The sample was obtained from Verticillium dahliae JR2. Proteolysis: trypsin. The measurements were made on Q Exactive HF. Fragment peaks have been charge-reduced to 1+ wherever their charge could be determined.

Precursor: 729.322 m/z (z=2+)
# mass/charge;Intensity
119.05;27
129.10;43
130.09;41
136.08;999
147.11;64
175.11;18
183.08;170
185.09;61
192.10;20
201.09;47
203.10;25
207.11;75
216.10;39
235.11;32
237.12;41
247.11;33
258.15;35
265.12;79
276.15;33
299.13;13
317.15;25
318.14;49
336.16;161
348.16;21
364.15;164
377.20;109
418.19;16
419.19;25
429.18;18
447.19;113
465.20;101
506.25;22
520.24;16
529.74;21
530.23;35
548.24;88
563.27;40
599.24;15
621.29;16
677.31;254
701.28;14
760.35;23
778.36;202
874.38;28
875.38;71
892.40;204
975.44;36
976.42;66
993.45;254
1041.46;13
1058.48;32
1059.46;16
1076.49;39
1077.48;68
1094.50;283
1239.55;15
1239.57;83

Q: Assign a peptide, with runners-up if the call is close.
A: (ac)-SAYTTNTGGGETEK
Reliability: 0.99

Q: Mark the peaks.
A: 147.11: y1, 276.15: y2, 377.20: y3, 506.25: y4, 563.27: y5, 677.31: y7, 778.36: y8, 892.40: y9, 993.45: y10, 1094.50: y11, 201.09: b2, 364.15: b3, 465.20: b4, 129.10: y1-H2O, 130.09: y1-NH3, 258.15: y2-H2O, 760.35: y8-H2O, 874.38: y9-H2O, 875.38: y9-NH3, 975.44: y10-H2O, 976.42: y10-NH3, 1076.49: y11-H2O, 1077.48: y11-NH3, 1239.55: y12-H2O, 183.08: b2-H2O, 447.19: b4-H2O, 548.24: b5-H2O, 336.16: a3, 175.11: int. TT-CO, 185.09: int. TT-H2O, 203.10: int. TT, 207.11: int. AY-CO, 216.10: int. TN, 235.11: int. AY, 237.12: int. YT-CO, 247.11: int. YT-H2O, 265.12: int. YT, 299.13: int. TTN-H2O, 317.15: int. TTN, 418.19: int. TTNT, 136.08: imm. Y